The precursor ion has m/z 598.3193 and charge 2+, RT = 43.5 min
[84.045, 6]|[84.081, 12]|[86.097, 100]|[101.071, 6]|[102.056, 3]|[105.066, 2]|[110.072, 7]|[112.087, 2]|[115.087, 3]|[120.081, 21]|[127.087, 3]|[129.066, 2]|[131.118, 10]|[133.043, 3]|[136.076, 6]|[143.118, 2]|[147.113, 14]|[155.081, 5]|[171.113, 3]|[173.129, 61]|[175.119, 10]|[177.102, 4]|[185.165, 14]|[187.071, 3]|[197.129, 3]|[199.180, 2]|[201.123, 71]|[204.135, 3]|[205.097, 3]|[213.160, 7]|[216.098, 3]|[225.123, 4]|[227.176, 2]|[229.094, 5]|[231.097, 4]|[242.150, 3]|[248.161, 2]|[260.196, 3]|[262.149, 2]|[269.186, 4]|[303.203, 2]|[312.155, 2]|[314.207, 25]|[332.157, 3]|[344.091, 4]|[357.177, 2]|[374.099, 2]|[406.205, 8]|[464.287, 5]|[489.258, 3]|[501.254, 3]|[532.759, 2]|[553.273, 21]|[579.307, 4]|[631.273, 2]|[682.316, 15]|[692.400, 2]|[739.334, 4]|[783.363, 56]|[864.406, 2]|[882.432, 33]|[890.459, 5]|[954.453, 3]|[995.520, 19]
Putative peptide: SLLVTEFGSSR, almost certain
Modified residues: none
Calculated monoisotopic mass: 1194.6245 Da
Intensity explained: 76%
Backbone bonds with an ion: 8 of 10
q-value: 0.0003
Neutral mass: 1194.624 Da
Marked peaks: Imm-L/I (86.097), b2 (201.123), a2 (173.129), y7 (783.363), y8 (882.432), b3 (314.207), Imm-F (120.081), y5 (553.273), y9 (995.520), y6 (682.316), internal LV-CO (185.165), y1 (175.119), y4 (406.205), internal LV (213.160), Imm-E-H2O (84.045), internal TE (231.097), internal FG-CO (177.102), y9-H2O++ (489.258), Imm-E (102.056), internal FG (205.097), y3-NH3 (332.157), Imm-R-NH3 (112.087), internal LL (227.176), y2 (262.149), internal LL-CO (199.180)

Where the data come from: The sample was prepared from Canis lupus familiaris. The peptides come from proteins digested with trypsin. Spectrometer: Q Exactive Plus.